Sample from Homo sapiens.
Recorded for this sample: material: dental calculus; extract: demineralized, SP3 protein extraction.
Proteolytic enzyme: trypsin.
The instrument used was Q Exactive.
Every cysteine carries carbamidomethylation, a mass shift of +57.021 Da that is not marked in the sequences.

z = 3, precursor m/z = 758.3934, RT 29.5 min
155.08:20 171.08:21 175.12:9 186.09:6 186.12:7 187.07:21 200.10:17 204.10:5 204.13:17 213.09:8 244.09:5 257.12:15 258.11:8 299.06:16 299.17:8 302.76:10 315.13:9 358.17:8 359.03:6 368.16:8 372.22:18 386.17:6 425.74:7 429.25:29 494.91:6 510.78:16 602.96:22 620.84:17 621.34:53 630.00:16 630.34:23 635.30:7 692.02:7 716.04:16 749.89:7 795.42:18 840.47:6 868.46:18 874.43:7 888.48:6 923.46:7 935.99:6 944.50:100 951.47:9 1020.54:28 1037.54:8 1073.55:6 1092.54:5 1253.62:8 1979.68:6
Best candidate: GAAGEP(ox)GKAGERGVP(ox)GPPGAVGPAGK (confidence 0.30); else GAAGEP(ox)GKAGERGVPGPP(ox)GAVGPAGK (confidence 0.05)
Localization is not certain.
Fragment annotation for the leading candidate:
155.08  GP internal
171.08  P(ox)G internal
186.12  y2-H2O
187.07  GE internal
200.10  b3
204.13  y2
257.12  b4
258.11  AGE internal
299.17  P(ox)GK internal
358.17  a5
368.16  b5-H2O
372.22  y4
386.17  b5
425.74  y10^2
429.25  y5
510.78  y12^2
692.02  y23^3
795.42  y18^2
935.99  y21-NH3^2
944.50  y21^2
951.47  b22^2
1020.54  y12
1037.54  y23^2
1253.62  b14